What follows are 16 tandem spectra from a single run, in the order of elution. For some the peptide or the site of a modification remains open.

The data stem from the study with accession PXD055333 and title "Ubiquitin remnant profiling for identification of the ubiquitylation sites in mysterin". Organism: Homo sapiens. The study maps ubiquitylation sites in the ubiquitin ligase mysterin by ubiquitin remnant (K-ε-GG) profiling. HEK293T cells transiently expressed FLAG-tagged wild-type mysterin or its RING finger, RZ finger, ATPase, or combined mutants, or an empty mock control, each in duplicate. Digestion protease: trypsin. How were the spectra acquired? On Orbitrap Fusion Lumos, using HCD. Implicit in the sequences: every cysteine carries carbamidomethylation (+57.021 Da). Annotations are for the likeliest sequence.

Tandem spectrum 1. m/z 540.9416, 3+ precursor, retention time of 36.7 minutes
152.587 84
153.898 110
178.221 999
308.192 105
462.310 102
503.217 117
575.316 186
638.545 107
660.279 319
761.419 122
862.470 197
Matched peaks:
mz,ion
660.279,b6
862.470,y7
575.316,y4
761.419,y6
Proposed sequence: KETEGDVTSVK[+114.0429]DAK (prob. 0.85)
Chemical formula: C66H113N19O28; Share of listed intensity explained: 34%; Bonds covered: 4 of 13; Protein: T-complex protein 1 subunit theta (CCT8, P50990)

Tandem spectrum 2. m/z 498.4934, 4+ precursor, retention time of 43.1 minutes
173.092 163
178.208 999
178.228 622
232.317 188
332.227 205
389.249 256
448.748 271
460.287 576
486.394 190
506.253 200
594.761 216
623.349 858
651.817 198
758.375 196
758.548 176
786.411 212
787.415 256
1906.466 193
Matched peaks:
mz,ion
623.349,y4
460.287,y3
389.249,y2
594.761,b11-NH3^2+
786.411,y5
506.253,y8-NH3^2+
173.092,a2
Proposed sequence: EAETFKEQGNAYYAK[+114.0429]K (prob. 0.85)
Chemical formula: C88H131N23O30; Share of listed intensity explained: 42%; Bonds covered: 4 of 15; Protein: DnaJ homolog subfamily C member 7 (DNAJC7, Q99615)

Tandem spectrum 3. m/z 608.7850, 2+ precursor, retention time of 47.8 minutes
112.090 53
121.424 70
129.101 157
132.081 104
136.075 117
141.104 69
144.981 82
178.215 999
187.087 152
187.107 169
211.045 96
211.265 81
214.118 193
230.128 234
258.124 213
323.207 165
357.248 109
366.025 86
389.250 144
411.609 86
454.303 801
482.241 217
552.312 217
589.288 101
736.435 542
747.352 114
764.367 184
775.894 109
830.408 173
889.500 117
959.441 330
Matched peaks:
mz,ion
959.441,y6
230.128,a2
552.312,y3
258.124,b2
830.408,y5
129.101,y1-H2O
389.250,y2
136.075,Y immonium
Proposed sequence: AWEDYYK[+114.0429]K (prob. 0.98)
Chemical formula: C57H77N13O17; Share of listed intensity explained: 25%; Bonds covered: 4 of 7; Protein: Far upstream element-binding protein 3 (FUBP3, Q96I24)

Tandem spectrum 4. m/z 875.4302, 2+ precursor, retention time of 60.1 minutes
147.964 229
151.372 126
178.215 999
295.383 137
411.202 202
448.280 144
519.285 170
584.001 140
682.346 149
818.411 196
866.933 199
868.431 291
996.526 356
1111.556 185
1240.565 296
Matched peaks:
mz,ion
996.526,y8
868.431,y7
411.202,b3
866.933,prec-NH3^2+
1111.556,y9
519.285,y5
682.346,y6
Proposed sequence: [-17.0265]-QGK[+114.0429]VEDKWYSLSGR (prob. 0.90)
Chemical formula: C77H116N22O25; Share of listed intensity explained: 41%; Bonds covered: 6 of 13; Protein: Toll-interacting protein (TOLLIP, Q9H0E2)

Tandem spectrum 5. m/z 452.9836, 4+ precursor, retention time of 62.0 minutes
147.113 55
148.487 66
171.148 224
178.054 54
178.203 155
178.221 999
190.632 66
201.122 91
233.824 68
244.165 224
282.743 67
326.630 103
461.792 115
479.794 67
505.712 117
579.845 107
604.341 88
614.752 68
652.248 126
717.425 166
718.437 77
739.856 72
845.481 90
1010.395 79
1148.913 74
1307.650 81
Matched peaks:
mz,ion
244.165,y2
652.248,b5
505.712,b8^2+
326.630,b5^2+
147.113,y1
Proposed sequence: DHHFDMINIK[+114.0429]SIPK (prob. 0.90)
Chemical formula: C80H125N23O23S; Share of listed intensity explained: 18%; Bonds covered: 4 of 13; Protein: NADH dehydrogenase [ubiquinone] 1 alpha subcomplex assembly factor 4 (NDUFAF4, Q9P032)

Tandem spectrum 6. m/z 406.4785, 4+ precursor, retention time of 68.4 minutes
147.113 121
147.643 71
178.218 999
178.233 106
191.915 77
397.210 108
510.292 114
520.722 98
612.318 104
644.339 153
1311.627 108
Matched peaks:
mz,ion
644.339,b5
147.113,y1
510.292,y4
397.210,y3
Proposed sequence: TKIDWNK[+114.0429]ILSYK (prob. 0.80) / TK[+114.0429]IDWNKILSYK (prob. 0.10)
The site of the modification is ambiguous.

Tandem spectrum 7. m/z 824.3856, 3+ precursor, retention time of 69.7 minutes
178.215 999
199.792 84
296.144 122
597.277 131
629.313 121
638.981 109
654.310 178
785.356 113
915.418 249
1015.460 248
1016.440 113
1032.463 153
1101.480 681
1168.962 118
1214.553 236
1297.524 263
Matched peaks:
mz,ion
1101.480,y10
915.418,y8
1015.460,b9
1214.553,y11
654.310,y5
597.277,y4
Proposed sequence: GTHNFSEELK[+114.0429]IGEGGFGCVYR (prob. 0.90)
Chemical formula: C107H159N31O35S; Share of listed intensity explained: 44%; Bonds covered: 6 of 20; Protein: Interleukin-1 receptor-associated kinase 1 (IRAK1, P51617)

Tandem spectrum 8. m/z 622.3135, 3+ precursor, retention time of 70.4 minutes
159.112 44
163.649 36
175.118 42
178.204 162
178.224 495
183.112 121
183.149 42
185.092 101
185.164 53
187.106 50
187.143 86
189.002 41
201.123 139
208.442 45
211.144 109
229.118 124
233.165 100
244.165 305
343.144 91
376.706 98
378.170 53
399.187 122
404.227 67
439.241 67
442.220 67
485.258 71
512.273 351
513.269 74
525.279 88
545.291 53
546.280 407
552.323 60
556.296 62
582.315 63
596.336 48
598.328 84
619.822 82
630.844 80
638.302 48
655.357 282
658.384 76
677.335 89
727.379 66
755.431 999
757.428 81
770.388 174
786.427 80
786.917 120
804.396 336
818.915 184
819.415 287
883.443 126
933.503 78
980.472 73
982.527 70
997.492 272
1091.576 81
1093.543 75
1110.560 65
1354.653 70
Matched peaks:
mz,ion
546.280,y8^2+
512.273,b5
819.415,y13^2+ isotope
818.915,y13^2+
770.388,y12^2+
201.123,a2
229.118,b2
399.187,int(DPSV)
786.917,y13-CH4SO^2+
677.335,y10^2+
619.822,y9^2+
1091.576,y8
786.427,y5
933.503,y6
1354.653,b12
Proposed sequence: LDPSVDFSAFM[+15.9949]KHLK[+114.0429] (prob. 0.75) / LDPSVDFSAFM[+15.9949]K[+114.0429]HLK (prob. 0.25)
The site of the modification is ambiguous.
Protein: E3 ubiquitin-protein ligase RNF213 (RNF213, Q63HN8)

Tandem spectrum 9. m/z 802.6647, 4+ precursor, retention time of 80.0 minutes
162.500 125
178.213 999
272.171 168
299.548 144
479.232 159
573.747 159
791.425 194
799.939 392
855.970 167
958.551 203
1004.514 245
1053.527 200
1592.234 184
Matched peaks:
mz,ion
799.939,y13^2+
1004.514,b9
958.551,y7
791.425,y13-NH3^2+
272.171,y2
Proposed sequence: GIYKDDIAQVDYVEPSQNTISLK[+114.0429]MIPR (prob. 0.60)

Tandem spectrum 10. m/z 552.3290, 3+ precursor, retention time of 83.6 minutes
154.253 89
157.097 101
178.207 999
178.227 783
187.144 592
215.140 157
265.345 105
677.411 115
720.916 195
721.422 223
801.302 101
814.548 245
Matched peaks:
mz,ion
187.144,y3^2+
814.548,y8
721.422,y13^2+ isotope
720.916,y13^2+
215.140,b2
677.411,y12^2+
Proposed sequence: TLSPEAK[+114.0429]SLLAGLLK (prob. 0.85)
Chemical formula: C74H131N19O23; Share of listed intensity explained: 41%; Bonds covered: 4 of 14; Protein: RAC-beta serine/threonine-protein kinase (AKT2, P31751)

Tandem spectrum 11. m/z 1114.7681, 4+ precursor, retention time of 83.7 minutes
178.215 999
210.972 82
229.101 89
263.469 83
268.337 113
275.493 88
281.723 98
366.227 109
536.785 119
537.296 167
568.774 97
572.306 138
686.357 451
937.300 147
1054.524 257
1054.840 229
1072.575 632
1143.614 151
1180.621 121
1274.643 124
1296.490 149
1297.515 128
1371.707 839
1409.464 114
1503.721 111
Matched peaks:
mz,ion
1371.707,y12
1072.575,y9
686.357,y12^2+
1143.614,y10
1296.490,b11
937.300,b8
572.306,y10^2+
1274.643,y11
536.785,y9^2+
229.101,int(PM)
Proposed sequence: AFDEDEDDPYVPMRPGVATPLVSSSDYMPMAPQNVSASK[+114.0429]K (prob. 0.60)

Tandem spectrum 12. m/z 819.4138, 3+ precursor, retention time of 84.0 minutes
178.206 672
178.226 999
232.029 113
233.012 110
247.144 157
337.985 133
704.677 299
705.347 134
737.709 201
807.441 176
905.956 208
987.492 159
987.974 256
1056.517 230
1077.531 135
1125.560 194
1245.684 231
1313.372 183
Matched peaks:
mz,ion
905.956,y16^2+
1125.560,y10
987.492,y17^2+
247.144,b2
Proposed sequence: VFVHYTGWLLDGTKFDSSLDR (prob. 0.60)

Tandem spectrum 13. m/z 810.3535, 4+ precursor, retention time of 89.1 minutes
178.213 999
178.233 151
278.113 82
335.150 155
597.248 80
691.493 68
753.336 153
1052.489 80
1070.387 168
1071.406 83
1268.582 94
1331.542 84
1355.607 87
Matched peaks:
mz,ion
1070.387,b8
335.150,y2
753.336,y6
1268.582,y10
1355.607,y11
597.248,y4
1052.489,y8
Proposed sequence: CHDYYTTEFLYNLYSSEGK[+114.0429]GVFDCR (prob. 0.90)
Chemical formula: C143H200N36O47S2; Share of listed intensity explained: 36%; Bonds covered: 7 of 24; Protein: ATP-dependent 6-phosphofructokinase, liver type (PFKL, P17858)

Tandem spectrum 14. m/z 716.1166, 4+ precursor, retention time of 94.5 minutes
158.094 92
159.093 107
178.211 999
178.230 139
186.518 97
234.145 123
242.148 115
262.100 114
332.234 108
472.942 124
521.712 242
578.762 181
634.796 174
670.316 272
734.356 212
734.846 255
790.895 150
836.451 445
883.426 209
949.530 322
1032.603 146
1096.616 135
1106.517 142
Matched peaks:
mz,ion
836.451,y7
949.530,y8
670.316,b11^2+
521.712,b8^2+
734.356,b12^2+
883.426,b15^2+
634.796,b10^2+
790.895,b13^2+
1096.616,y9
234.145,y2
242.148,int(QL)
159.093,W immonium
Proposed sequence: WFHEHSAM[+15.9949]LLAQLNAFLSK[+114.0429]SSVSK (prob. 0.90)
Chemical formula: C129H197N35O37S; Share of listed intensity explained: 51%; Bonds covered: 9 of 23; Protein: E3 ubiquitin-protein ligase RNF213 (RNF213, Q63HN8)

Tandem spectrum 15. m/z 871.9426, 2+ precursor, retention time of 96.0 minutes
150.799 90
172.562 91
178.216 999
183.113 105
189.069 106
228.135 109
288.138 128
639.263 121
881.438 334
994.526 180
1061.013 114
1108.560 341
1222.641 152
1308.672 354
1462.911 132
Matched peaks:
mz,ion
1308.672,y12
1108.560,y10
881.438,y8
994.526,y9
288.138,b3
228.135,int(IN)
189.069,b2
Proposed sequence: GMVFSINLGFSDLTNK (prob. 0.90)
Chemical formula: C78H123N19O24S; Share of listed intensity explained: 46%; Bonds covered: 6 of 15; Protein: FACT complex subunit SPT16 (SUPT16H, Q9Y5B9)

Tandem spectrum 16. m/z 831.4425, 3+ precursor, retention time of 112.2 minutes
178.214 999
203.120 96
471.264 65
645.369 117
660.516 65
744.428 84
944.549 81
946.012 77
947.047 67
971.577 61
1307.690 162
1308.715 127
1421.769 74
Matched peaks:
mz,ion
1307.690,y10
645.369,y4
203.120,a2
744.428,y5
944.549,y7
946.012,y15^2+
471.264,int(LPLM[+15.9949])
Proposed sequence: VMEELPLM[+15.9949]LLSEFSLVDK[+114.0429]LR (prob. 0.70) / VM[+15.9949]EELPLMLLSEFSLVDK[+114.0429]LR (prob. 0.20)
The site of the modification is ambiguous.
Protein: E3 ubiquitin-protein ligase RNF213 (RNF213, Q63HN8)